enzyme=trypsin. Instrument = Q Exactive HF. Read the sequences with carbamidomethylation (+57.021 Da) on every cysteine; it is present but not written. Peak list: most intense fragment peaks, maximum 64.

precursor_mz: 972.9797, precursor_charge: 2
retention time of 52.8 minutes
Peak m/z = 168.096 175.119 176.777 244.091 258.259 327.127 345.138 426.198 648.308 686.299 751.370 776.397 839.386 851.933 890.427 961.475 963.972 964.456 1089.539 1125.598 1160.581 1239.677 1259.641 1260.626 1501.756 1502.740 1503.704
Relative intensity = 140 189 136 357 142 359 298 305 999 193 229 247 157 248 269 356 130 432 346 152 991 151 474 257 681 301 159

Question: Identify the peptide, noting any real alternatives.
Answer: NETVGNAVAQANKPNFDR
Confidence in the match: very high, 99%

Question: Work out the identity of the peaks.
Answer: 175.119 is y1 | 244.091 is b2 | 327.127 is b3-H2O | 345.138 is b3 | 426.198 is b4-H2O | 648.308 is y5 | 686.299 is b7 | 751.370 is y14(2+) | 776.397 is y6 | 839.386 is b9-NH3 | 890.427 is y7 | 961.475 is y8 | 963.972 is p-H2O(2+) | 964.456 is p-NH3(2+) | 1089.539 is y9 | 1160.581 is y10 | 1259.641 is y11 | 1501.756 is y14

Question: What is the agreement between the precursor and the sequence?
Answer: The computed m/z is 972.9798; the error is therefore -0.1 ppm.

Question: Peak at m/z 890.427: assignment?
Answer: The peak at m/z 890.427 is the ion y7, which here means the last 7 residues (NKPNFDR), charge 1+.

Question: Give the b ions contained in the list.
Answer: b2, b3 and b7.